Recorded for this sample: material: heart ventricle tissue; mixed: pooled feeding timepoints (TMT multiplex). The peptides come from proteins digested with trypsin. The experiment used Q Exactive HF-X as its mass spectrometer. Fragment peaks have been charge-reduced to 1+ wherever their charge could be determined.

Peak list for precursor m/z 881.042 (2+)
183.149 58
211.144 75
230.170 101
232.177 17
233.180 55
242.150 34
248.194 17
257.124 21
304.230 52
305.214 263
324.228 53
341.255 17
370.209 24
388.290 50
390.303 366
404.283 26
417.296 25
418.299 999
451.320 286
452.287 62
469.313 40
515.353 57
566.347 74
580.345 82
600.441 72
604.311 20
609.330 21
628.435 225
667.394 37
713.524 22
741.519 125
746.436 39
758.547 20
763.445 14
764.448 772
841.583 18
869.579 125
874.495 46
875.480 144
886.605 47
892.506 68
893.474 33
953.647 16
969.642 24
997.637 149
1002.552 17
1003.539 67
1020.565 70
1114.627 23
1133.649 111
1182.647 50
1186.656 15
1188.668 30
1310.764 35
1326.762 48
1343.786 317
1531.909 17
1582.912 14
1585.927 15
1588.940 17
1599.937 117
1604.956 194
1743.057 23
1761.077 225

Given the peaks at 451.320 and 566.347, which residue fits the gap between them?
Here the gap is 115.027, a match for aspartate (D) with its residue mass of 115.027.

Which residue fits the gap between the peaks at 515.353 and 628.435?
For a gap of 113.082, the match is leucine or isoleucine (L/I), with residue mass 113.084.

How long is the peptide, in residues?
The peptide has 10 residues.

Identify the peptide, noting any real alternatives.
(+304.21)-LPILQQPTDK(+304.21)
Certainty: highly likely

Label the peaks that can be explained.
451.320 (y1+) | 566.347 (y2+) | 667.394 (y3+) | 764.448 (y4+) | 892.506 (y5+) | 1020.565 (y6+) | 1133.649 (y7+) | 1343.786 (y9+) | 418.299 (b1+) | 515.353 (b2+) | 628.435 (b3+) | 741.519 (b4+) | 869.579 (b5+) | 997.637 (b6+) | 1310.764 (b9+) | 746.436 (y4-H2O+) | 874.495 (y5-H2O+) | 875.480 (y5-NH3+) | 1002.552 (y6-H2O+) | 1003.539 (y6-NH3+) | 1326.762 (y9-NH3+) | 390.303 (a1+) | 600.441 (a3+) | 713.524 (a4+) | 841.583 (a5+) | 969.642 (a6+) | 1761.077 (parent+) | 183.149 (int PI-CO) | 211.144 (int PI) | 242.150 (int LQ) | 257.124 (int QQ) | 324.228 (int PIL) | 370.209 (int LQQ) | 452.287 (int PILQ) | 580.345 (int PILQQ) | 305.214 (intact tag)